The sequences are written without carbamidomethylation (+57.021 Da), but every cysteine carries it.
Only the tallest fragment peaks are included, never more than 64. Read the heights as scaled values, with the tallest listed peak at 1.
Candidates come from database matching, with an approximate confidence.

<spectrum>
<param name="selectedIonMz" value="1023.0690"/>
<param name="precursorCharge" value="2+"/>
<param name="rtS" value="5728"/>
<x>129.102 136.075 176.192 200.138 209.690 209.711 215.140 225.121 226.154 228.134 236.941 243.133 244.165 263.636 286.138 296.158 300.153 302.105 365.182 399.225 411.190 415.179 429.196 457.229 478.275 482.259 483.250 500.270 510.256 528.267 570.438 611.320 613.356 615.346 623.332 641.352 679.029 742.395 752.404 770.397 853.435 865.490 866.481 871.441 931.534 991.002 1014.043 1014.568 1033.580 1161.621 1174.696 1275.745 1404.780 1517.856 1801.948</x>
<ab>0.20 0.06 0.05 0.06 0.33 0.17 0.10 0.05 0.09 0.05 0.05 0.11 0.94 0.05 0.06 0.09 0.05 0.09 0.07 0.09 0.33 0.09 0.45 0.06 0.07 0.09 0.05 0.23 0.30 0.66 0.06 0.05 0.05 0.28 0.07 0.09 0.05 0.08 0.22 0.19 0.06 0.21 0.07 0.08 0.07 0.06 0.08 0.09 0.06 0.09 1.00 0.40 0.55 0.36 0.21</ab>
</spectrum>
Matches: {"ELADVIETPLVLHGGSGIPK": 0.99}
Elemental formula: C92H153N23O29
Calculated monoisotopic mass: 2044.1205 Da
Precursor error: +1.5 ppm
Backbone bonds with an ion: 11 of 19
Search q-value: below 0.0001
Protein match: Fructose-1,6-bisphosphate aldolase, class II (BSQ49_08535, A0A3Q8CKL4)
Protein positions: 195-214
Residues the ladder does not order: E1-L2, P9-V11, G14-I18, P19-K20
Peak assignments: 1174.696 is y12, 244.165 is y2, 528.267 is b5, 1404.780 is y14, 429.196 is b4, 1275.745 is y13, 1517.856 is y15, 411.190 is b4-H2O, 510.256 is b5-H2O, 615.346 is y7, 500.270 is a5, 752.404 is y8, 1801.948 is b18, 865.490 is y9, 129.102 is y1-H2O, 770.397 is b7, 243.133 is b2, 215.140 is a2, 226.154 is y2-H2O, 399.225 is internal-LADV, 1014.568 is precursor-NH3 2+, 641.352 is b6, 296.158 is b3-H2O, 742.395 is a7, 871.441 is b8, 623.332 is b6-H2O, 866.481 is y17 2+, 853.435 is b8-H2O, 457.229 is internal-DVIE, 286.138 is internal-ADV, 613.356 is a6, 300.153 is internal-LAD, 225.121 is b2-H2O

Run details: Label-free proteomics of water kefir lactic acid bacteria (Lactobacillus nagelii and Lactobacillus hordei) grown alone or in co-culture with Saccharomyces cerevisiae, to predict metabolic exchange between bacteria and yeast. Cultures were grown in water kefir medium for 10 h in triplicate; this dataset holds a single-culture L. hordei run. Cultures TCA-precipitated, acetone washed, urea lysis with glass-bead disruption, DTT reduction, chloroacetamide alkylation, trypsin digestion, C18 desalting; nanoLC C18 120 min gradient on Q Exactive HF, data-dependent HCD, label-free. Sample details: organism: Liquorilactobacillus hordei; strain: TMW 1.1822; material: whole culture cells; treatment: none (single culture); time: 10 hour; medium: water kefir medium. Proteins were proteolysed with trypsin. For these measurements the instrument was Q Exactive HF and fragmentation was done by HCD.